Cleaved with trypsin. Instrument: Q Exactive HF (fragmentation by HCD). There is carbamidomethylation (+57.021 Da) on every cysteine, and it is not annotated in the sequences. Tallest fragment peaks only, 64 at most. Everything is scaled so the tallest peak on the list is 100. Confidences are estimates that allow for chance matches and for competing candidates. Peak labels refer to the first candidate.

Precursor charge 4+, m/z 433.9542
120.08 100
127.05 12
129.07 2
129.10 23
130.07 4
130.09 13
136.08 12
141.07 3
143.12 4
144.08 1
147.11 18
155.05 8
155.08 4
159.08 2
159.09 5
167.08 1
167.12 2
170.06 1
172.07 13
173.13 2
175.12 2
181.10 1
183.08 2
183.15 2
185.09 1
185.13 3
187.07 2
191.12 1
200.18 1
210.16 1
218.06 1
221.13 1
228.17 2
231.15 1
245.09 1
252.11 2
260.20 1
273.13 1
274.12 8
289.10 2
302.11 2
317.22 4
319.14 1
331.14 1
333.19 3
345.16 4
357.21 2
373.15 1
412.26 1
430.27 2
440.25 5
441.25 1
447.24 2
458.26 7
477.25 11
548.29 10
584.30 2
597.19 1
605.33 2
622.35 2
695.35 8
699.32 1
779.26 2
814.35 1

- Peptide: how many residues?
  Peptide length = 14 residues.

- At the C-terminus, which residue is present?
  Residue: lysine (K).

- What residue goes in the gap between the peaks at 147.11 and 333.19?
  They sit 186.08 apart, and that matches tryptophan (W) (residue mass 186.08).

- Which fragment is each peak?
  120.08	imm. F
129.10	y1-H2O+
130.09	y1-NH3+
147.11	y1+
159.08	int. AD-CO
159.09	imm. W
187.07	int. AD
200.18	a2+
210.16	b2-H2O+
228.17	b2+
252.11	int. HN
333.19	y2+
357.21	b3+
430.27	a4+
440.25	b4-H2O+
447.24	y3+
458.26	b4+
584.30	y4+
605.33	b5+
699.32	y5+
814.35	y6+

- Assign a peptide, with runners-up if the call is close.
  {"KVETFQADDDHNWK": "99%"}

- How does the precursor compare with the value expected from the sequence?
  +1.4 ppm, based on a calculated m/z of 433.9536.